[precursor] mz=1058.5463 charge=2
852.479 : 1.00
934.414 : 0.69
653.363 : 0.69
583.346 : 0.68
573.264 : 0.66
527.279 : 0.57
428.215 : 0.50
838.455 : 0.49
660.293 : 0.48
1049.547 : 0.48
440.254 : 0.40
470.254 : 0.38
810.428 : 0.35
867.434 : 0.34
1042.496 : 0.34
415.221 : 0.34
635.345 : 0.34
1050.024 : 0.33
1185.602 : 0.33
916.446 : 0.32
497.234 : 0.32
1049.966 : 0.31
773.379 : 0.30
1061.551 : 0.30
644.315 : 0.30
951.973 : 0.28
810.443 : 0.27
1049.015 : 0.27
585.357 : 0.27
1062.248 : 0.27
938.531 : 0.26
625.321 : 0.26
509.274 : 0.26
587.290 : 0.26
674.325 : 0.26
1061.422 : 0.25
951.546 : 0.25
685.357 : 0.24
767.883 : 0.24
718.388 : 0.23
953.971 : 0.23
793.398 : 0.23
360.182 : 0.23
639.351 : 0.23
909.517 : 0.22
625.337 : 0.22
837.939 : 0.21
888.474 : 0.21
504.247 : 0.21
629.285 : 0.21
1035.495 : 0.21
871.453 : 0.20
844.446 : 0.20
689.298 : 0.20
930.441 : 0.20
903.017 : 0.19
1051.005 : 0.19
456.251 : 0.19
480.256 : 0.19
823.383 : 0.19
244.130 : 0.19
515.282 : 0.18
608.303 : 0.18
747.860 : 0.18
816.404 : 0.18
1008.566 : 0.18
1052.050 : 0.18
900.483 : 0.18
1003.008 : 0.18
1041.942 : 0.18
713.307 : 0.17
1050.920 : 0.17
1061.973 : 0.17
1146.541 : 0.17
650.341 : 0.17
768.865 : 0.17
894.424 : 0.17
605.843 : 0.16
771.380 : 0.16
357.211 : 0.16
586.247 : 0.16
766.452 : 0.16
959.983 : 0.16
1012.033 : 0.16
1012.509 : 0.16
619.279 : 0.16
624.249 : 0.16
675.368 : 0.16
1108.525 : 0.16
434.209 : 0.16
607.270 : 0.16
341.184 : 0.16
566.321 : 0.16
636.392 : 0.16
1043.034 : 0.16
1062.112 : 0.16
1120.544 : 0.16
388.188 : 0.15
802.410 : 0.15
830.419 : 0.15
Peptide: LLAGDLPTGVASTFISPDGER
Chance of being right: 0.90
PTMs: none
Formula: C93H150N24O32
Calculated monoisotopic mass: 2115.0848 Da
Annotation:
mz,ion
573.264,y5
660.293,y6
773.379,y7
1108.525,y10
470.254,b5
583.346,b6
838.455,b9
1008.566,b11
1049.547,precursor-H2O++
1050.024,precursor-NH3++

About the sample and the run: Source species: Phocaeicola dorei CL02T00C15. The sample: strain: CL02T00C15; medium: SAB+ broth. Enzyme used for proteolysis: trypsin. Mass spectrometer: timsTOF Pro.